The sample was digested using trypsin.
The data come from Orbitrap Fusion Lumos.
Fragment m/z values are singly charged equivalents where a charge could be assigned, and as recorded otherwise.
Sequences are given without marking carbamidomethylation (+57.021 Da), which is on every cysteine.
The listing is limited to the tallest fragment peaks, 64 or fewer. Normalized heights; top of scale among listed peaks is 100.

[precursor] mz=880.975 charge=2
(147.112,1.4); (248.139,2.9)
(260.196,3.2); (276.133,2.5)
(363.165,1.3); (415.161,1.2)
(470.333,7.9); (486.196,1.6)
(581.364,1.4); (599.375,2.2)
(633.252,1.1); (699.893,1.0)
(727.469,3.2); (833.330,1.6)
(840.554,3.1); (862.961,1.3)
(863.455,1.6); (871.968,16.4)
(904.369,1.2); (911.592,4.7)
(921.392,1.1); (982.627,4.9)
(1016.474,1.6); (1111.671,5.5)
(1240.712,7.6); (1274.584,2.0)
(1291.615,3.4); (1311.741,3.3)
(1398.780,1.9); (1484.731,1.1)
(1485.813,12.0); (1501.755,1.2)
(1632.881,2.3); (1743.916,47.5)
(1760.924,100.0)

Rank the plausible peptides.
QFSSAEEAALKEPIIK
Chance of being right: 0.99

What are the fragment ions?
- 871.968: parent-H2O(2+)
- 1485.813: y14
- 470.333: y4
- 1240.712: y11
- 1111.671: y10
- 982.627: y9
- 911.592: y8
- 1291.615: b12
- 1311.741: y12
- 727.469: y6
- 260.196: y2
- 840.554: y7
- 248.139: a2
- 276.133: b2
- 1632.881: y15
- 599.375: y5
- 1274.584: b12-NH3
- 1398.780: y13
- 833.330: b8-NH3
- 1016.474: b10-H2O
- 147.112: y1
- 581.364: y5-H2O
- 363.165: b3
- 904.369: b9-NH3
- 1501.755: b14
- 1484.731: b14-NH3
- 921.392: b9
- 633.252: b6-NH3
- 699.893: y13(2+)

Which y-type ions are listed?
y1, y2, y4, y5, y6, y7, y8, y9, y10, y11, y12, y13, y14 and y15.

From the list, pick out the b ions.
b2, b3, b9, b12 and b14.

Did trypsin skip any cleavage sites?
Cleavage did not occur after K11; the total is 1.